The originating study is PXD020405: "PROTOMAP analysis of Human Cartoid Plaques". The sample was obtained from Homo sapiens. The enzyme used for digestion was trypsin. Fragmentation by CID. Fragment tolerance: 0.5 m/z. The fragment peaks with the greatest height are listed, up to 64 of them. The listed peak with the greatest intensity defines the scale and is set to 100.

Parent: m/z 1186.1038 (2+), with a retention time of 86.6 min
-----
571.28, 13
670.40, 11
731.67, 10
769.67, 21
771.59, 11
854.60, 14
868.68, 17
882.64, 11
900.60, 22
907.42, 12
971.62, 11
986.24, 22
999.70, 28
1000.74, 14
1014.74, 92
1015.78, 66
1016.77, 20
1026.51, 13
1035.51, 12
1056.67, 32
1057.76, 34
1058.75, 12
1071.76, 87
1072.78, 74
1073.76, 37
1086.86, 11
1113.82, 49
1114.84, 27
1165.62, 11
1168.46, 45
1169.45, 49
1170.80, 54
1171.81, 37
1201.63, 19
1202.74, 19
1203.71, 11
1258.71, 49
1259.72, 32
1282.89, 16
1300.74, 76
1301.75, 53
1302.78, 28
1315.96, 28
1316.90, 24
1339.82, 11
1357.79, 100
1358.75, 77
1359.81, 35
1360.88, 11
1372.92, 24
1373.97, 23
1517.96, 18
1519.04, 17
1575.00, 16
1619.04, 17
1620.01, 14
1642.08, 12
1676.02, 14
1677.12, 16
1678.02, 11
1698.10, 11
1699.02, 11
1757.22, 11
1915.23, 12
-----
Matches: {"VTTVASH[+57.0215]TSDSDVPSGVTEVVVK": "very low", "VTTVASHTSDSD[+57.0215]VPSGVTEVVVK": "very low", "VTTVASHTSD[+57.0215]SDVPSGVTEVVVK": "very low", "VTTVASHTSDSDVPSGVTE[+57.0215]VVVK": "very low"}
Peak identities (first sequence): 771.59: b15++ | 854.60: b8 | 986.24: y19++ | 1014.74: y10 | 1015.78: y10 isotope | 1056.67: b10 | 1113.82: y11 | 1114.84: y11 isotope | 1258.71: b12 | 1259.72: b12 isotope | 1315.96: y13 | 1316.90: y13 isotope | 1339.82: b13-H2O | 1357.79: b13 | 1358.75: b13 isotope | 1517.96: y15 | 1519.04: y15 isotope | 1619.04: y16 | 1620.01: y16 isotope